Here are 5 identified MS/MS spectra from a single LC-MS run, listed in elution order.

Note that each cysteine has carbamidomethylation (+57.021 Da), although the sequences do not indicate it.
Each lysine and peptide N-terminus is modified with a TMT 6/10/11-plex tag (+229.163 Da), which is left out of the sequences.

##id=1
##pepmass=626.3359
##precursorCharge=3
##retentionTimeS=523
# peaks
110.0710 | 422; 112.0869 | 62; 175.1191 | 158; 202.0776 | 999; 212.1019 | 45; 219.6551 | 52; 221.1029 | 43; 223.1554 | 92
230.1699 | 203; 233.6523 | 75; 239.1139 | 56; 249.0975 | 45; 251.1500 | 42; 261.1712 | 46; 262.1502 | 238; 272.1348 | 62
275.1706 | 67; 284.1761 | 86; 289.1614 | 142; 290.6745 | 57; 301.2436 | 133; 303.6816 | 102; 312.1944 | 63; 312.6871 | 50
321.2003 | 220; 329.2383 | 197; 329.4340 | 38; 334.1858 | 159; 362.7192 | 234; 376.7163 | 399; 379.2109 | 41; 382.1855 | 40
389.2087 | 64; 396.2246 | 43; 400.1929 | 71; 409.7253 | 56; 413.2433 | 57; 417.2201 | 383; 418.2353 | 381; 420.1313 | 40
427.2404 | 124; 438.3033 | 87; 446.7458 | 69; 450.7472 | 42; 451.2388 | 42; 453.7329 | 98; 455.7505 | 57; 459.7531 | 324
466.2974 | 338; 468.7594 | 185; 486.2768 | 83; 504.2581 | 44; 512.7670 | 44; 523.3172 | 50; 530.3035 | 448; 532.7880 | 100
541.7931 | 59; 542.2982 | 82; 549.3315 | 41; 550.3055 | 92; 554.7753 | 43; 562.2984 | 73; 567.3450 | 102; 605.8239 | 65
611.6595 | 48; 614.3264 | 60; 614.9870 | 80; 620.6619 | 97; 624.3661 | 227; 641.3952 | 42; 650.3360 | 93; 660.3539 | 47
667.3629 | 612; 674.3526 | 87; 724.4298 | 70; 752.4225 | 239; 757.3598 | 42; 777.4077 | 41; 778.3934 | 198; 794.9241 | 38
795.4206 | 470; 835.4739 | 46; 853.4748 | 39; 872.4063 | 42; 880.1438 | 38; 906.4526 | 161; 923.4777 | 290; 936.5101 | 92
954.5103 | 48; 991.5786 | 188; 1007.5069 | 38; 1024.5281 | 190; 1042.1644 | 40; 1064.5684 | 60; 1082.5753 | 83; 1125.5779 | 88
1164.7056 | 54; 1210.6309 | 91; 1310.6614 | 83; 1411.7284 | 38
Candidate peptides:
#1 VHTGQTTQQHIQNR (99%)
Protein: AraC family transcriptional regulator (EU348_07915, A0A411DLD3)
Precursor neutral mass: 1875.986 Da
Stretches of unproven order: none
Peak annotations: [(110.07, "imm. H"), (112.09, "imm. R-NH3"), (175.12, "y1"), (221.10, "int. HT-H2O"), (223.16, "int. HI-CO"), (230.17, "cleaved tag"), (233.65, "b2++"), (239.11, "int. HT"), (251.15, "int. HI"), (272.13, "y2-NH3"), (275.17, "b3-H2O++"), (284.18, "b3++"), (289.16, "y2"), (301.24, "a1"), (303.68, "b4-H2O++"), (312.69, "b4++"), (329.24, "b1"), (334.19, "y5++"), (376.72, "b5++"), (379.21, "int. QHI"), (400.19, "y3-NH3"), (417.22, "y3"), (418.24, "b6-H2O++"), (427.24, "b6++"), (438.30, "a2"), (453.73, "y7-NH3++"), (466.30, "b2"), (468.76, "b7-H2O++"), (504.26, "y8-NH3++"), (512.77, "y8++"), (530.30, "y4"), (532.79, "b8-H2O++"), (541.79, "b8++"), (549.33, "b3-H2O"), (554.78, "y9-NH3++"), (567.35, "b3"), (605.82, "b9++"), (620.66, "precursor-NH3+++"), (624.37, "b4"), (650.34, "y5-NH3"), (667.36, "y5"), (674.35, "b10++"), (724.43, "a5"), (752.42, "b5"), (778.39, "y6-NH3"), (794.92, "b12++"), (795.42, "y6"), (853.47, "b6"), (906.45, "y7-NH3"), (923.48, "y7"), (936.51, "b7-H2O"), (1007.51, "y8-NH3"), (1024.53, "y8"), (1064.57, "b8-H2O"), (1082.58, "b8"), (1125.58, "y9"), (1210.63, "b9"), (1310.66, "y11")]

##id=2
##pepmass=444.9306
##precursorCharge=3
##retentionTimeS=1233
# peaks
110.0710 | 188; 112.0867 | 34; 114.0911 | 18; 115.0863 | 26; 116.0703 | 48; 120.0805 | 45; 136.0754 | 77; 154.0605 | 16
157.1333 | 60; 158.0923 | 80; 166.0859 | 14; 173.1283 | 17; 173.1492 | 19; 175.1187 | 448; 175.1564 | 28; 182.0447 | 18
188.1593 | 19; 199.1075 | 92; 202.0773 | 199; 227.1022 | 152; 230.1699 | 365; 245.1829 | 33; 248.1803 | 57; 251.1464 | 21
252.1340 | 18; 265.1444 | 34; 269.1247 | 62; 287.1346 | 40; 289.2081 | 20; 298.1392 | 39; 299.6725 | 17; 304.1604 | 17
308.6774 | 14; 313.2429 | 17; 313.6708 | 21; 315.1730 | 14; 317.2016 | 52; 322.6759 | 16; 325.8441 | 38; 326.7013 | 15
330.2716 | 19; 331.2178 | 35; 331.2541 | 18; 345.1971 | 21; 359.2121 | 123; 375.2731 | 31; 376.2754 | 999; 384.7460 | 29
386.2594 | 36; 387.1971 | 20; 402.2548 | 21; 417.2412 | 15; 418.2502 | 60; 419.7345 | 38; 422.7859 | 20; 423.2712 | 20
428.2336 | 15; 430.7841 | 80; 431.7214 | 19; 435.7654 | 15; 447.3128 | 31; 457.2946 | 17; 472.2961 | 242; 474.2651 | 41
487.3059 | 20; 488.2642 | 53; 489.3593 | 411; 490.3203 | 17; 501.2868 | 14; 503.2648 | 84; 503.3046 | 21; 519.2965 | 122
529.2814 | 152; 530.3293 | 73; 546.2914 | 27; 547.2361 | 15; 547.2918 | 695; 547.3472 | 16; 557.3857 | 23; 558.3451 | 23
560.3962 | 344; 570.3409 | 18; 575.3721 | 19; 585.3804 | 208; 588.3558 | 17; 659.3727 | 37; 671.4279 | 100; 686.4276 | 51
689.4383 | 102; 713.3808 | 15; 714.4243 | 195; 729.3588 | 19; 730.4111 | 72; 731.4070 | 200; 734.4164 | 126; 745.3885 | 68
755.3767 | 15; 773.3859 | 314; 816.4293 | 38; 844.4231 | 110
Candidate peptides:
#1 SETPEAIK (99%)
Precursor neutral mass: 1331.770 Da
Stretches of unproven order: E2-T3
Peak annotations: [(199.11, "int. TP"), (227.10, "int. PE"), (230.17, "cleaved tag"), (245.18, "y2++"), (289.21, "a1"), (298.14, "int. PEA"), (317.20, "b1"), (376.28, "y1"), (384.75, "y5-H2O++"), (418.25, "a2"), (428.23, "b2-H2O"), (489.36, "y2"), (519.30, "a3"), (529.28, "b3-H2O"), (547.29, "b3"), (560.40, "y3"), (671.43, "y4-H2O"), (689.44, "y4"), (745.39, "a5"), (755.38, "b5-H2O"), (773.39, "b5"), (816.43, "a6"), (844.42, "b6")]

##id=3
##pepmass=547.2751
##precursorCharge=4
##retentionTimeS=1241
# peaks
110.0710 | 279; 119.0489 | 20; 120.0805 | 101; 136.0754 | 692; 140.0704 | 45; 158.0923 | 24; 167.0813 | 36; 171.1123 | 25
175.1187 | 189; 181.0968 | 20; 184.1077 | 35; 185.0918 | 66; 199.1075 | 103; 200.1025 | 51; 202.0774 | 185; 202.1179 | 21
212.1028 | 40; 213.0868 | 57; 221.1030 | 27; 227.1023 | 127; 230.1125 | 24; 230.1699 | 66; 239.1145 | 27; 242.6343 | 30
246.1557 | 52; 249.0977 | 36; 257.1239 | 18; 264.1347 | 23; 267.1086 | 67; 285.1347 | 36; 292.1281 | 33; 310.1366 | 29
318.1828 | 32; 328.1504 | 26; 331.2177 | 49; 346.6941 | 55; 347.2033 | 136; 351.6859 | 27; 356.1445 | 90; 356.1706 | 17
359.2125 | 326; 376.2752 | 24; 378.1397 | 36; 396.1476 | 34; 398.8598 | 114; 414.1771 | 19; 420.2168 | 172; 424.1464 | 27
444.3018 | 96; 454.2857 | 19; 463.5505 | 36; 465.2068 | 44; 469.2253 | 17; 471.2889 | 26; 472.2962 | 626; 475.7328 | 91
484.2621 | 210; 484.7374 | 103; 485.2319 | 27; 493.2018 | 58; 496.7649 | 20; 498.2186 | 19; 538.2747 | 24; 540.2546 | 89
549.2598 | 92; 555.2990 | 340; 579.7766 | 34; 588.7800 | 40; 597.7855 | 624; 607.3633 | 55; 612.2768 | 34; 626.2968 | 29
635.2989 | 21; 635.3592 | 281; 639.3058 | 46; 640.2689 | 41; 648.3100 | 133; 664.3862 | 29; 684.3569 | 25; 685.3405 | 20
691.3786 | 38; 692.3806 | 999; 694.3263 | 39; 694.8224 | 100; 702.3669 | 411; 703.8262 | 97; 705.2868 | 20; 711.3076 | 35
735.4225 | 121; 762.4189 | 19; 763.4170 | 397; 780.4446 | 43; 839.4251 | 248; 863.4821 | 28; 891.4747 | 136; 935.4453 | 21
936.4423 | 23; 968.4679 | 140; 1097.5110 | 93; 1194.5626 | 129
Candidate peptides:
#1 EIYGAQTPEEHFAHTAR (99%)
Precursor neutral mass: 2185.071 Da
Stretches of unproven order: none
Peak annotations: [(110.07, "imm. H"), (120.08, "imm. F"), (136.08, "imm. Y"), (158.09, "y1-NH3"), (171.11, "int. TP-CO"), (175.12, "y1"), (181.10, "int. TP-H2O"), (199.11, "int. TP"), (200.10, "int. AQ"), (202.12, "int. QT-CO"), (212.10, "int. QT-H2O"), (221.10, "int. HT-H2O"), (227.10, "int. PE"), (230.11, "int. QT"), (230.17, "cleaved tag"), (239.11, "int. HT"), (242.63, "y4++"), (246.16, "y2"), (249.10, "int. EH-H2O"), (257.12, "int. GAQ"), (267.11, "int. EH"), (285.13, "int. HF"), (292.13, "int. YGA"), (310.14, "int. TPE-H2O"), (328.15, "int. TPE"), (331.22, "a1"), (347.20, "y3"), (351.69, "y6++"), (356.14, "int. PEE"), (356.17, "int. HFA"), (359.21, "b1"), (378.14, "int. EEH-H2O"), (396.15, "int. EEH"), (398.86, "y10+++"), (414.18, "int. EHF"), (420.22, "y7++"), (444.30, "a2"), (454.29, "b2-H2O"), (472.30, "b2"), (475.73, "y8-H2O++"), (484.26, "y4"), (484.74, "y8++"), (493.20, "int. PEEH"), (538.27, "y5-NH3"), (540.25, "y9-H2O++"), (549.26, "y9++"), (555.30, "y5"), (588.78, "y10-H2O++"), (597.79, "y10++"), (607.36, "a3"), (635.36, "b3"), (639.31, "y11-H2O++"), (640.27, "int. PEEHF"), (648.31, "y11++"), (664.39, "a4"), (684.36, "y6-H2O"), (685.34, "y6-NH3"), (692.38, "b4"), (702.37, "y6"), (703.83, "y12-NH3++"), (711.31, "int. PEEHFA"), (735.42, "a5"), (763.42, "b5"), (839.43, "y7"), (863.48, "a6"), (891.47, "b6"), (968.47, "y8"), (1097.51, "y9"), (1194.56, "y10")]

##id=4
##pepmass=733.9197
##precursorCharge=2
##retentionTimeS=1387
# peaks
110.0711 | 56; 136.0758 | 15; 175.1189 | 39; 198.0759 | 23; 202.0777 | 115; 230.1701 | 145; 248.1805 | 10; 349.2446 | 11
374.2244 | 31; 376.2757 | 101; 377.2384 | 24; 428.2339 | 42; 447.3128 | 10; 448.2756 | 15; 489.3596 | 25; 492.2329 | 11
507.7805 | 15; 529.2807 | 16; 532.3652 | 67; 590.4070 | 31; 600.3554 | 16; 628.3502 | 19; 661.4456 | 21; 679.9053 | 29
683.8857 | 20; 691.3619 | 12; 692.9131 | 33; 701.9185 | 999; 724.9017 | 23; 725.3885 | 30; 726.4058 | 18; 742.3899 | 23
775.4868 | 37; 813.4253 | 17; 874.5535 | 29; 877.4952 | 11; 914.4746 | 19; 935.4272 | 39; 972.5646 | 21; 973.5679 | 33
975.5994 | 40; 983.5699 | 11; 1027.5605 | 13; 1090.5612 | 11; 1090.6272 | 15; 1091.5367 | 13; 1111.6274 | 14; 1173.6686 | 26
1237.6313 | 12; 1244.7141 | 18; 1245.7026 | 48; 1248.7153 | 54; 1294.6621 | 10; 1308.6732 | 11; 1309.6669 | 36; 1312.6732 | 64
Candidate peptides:
#1 M(ox)DTVNATLK (90%)
Precursor neutral mass: 1465.825 Da
Stretches of unproven order: none
Peak annotations: [(230.17, "cleaved tag"), (376.28, "y1"), (428.23, "b2-CH4SO"), (489.36, "y2"), (492.23, "b2"), (529.28, "b3-CH4SO"), (590.41, "y3"), (628.35, "b4-CH4SO"), (661.45, "y4"), (701.92, "precursor-CH4SO++"), (742.39, "b5-CH4SO"), (775.49, "y5"), (813.43, "b6-CH4SO"), (874.55, "y6"), (914.47, "b7-CH4SO"), (975.60, "y7"), (1027.56, "b8-CH4SO"), (1090.63, "y8")]

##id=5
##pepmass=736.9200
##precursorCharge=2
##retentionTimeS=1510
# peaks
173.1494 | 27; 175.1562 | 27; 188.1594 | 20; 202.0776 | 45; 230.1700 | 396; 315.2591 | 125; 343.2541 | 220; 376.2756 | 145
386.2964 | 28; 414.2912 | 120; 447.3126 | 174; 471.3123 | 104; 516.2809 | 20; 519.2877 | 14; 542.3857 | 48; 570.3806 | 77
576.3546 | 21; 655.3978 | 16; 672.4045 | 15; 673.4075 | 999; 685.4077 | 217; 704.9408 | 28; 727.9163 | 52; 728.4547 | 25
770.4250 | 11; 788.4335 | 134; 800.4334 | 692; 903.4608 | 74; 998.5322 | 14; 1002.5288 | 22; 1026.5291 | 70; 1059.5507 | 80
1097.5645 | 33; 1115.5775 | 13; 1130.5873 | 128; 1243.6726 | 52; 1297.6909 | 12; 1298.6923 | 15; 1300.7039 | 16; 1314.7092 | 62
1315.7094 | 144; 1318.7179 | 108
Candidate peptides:
#1 LAGVDDPEAK (99%)
Precursor neutral mass: 1471.825 Da
Stretches of unproven order: none
Peak annotations: [(230.17, "cleaved tag"), (315.26, "a1"), (343.25, "b1"), (376.28, "y1"), (386.30, "a2"), (414.29, "b2"), (447.31, "y2"), (471.31, "b3"), (542.39, "a4"), (570.38, "b4"), (576.35, "y3"), (655.40, "y4-H2O"), (673.41, "y4"), (685.41, "b5"), (727.92, "precursor-H2O++"), (770.43, "y5-H2O"), (788.43, "y5"), (800.43, "b6"), (903.46, "y6"), (998.53, "a8"), (1002.53, "y7"), (1026.53, "b8"), (1059.55, "y8"), (1097.56, "b9"), (1130.59, "y9")]

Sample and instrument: This one is from Chryseobacterium sp. P567. Sample details: strain: WX1; material: cells; time: 24 h; medium: doxycycline degradation medium. Digestion protease: trypsin. These are HCD spectra acquired on Orbitrap Exploris 480.